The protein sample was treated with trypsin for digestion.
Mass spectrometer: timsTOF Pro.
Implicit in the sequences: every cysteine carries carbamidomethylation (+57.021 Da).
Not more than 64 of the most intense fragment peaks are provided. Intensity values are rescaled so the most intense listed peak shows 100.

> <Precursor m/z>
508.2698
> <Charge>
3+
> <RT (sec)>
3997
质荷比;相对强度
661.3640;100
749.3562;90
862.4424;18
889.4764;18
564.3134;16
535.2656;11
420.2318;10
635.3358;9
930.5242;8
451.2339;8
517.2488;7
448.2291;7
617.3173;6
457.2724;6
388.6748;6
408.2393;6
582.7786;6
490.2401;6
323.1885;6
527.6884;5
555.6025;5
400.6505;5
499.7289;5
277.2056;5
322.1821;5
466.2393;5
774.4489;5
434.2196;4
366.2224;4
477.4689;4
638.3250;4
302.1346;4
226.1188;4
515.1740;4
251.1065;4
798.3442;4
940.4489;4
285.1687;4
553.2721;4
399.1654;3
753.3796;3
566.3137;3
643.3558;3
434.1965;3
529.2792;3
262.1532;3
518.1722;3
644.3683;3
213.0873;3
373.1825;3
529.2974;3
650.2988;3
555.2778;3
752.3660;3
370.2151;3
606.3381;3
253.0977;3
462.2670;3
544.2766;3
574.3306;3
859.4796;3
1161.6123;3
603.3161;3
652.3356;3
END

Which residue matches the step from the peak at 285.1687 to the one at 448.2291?
Delta = 163.0604; match: tyrosine (Y) (residue mass 163.0633).

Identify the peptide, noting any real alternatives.
RQYSVDLPIEFR (confidence 99%)

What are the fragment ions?
y3++ at 226.12 | b2 at 285.17 | internal-SVD at 302.13 | y2 at 322.18 | a3 at 420.23 | y3-NH3 at 434.20 | b3 at 448.23 | y3 at 451.23 | b4-H2O at 517.25 | y9-H2O++ at 529.28 | b4 at 535.27 | y4 at 564.31 | y5-H2O at 643.36 | y5 at 661.36 | b6 at 749.36 | y6 at 774.45 | b7 at 862.44 | y7 at 889.48

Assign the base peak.
The peak at m/z 661.3640 comes from y5, that is, the last 5 residues (PIEFR), charge 1+.

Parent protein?
Outer membrane protein beta-barrel domain-containing protein (SAMN05444388_101630, A0A1M6QHY4), residues 125 to 136; it is shared, with other genes numbering 1.

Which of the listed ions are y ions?
y2, y3, y4, y5, y6 and y7.

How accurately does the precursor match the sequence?
Against the calculated m/z of 508.2719, the error is -4.2 ppm.